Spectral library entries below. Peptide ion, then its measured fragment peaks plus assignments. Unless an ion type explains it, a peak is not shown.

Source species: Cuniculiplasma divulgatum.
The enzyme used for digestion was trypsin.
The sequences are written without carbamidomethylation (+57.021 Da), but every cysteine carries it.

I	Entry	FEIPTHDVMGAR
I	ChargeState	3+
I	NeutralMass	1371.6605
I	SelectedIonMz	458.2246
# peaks
(1372.661 100) <prec>
(120.078 79) <imm F>
(1096.553 44) <y10>
(648.316 30) <y6>
(434.219 30) <y4>
(277.117 25) <b2>
(533.286 19) <y5>
(886.423 19) <y8>
(785.373 18) <y7>
(249.121 17) <a2>
(416.207 11) <y4-H2O>
(983.477 9) <y9>
Assignment confidence: 0.99

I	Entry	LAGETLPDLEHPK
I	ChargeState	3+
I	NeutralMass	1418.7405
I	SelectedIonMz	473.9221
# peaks
(835.435 100) <y7>
(1235.629 57) <y11>
(1306.668 28) <y12>
(592.275 15) <int PDLEH>
(213.085 14) <int PD>
(288.117 14) <int GET>
(270.107 11) <int GET-H2O>
(244.162 11) <y2>
(472.239 11) <b5>
(738.381 10) <y6>
(185.125 10) <b2>
(454.229 9) <b5-H2O>
(623.350 9) <y5>
(326.168 7) <int LPD>
(585.326 6) <b6>
(455.216 6) <int PDLE>
(381.220 6) <y3>
(359.154 6) <int AGET>
(409.209 5) <y7-H2O²⁺>
(444.243 4) <a5>
(427.214 4) <int TLPD>
(510.271 4) <y4>
(495.219 4) <int DLEH>
(948.520 3) <y8>
(567.310 3) <b6-H2O>
(258.107 3) <int AGE>
(380.192 3) <int LEH>
(242.146 3) <b3>
(371.189 2) <b4>
(1049.558 2) <y9>
Assignment confidence: 0.99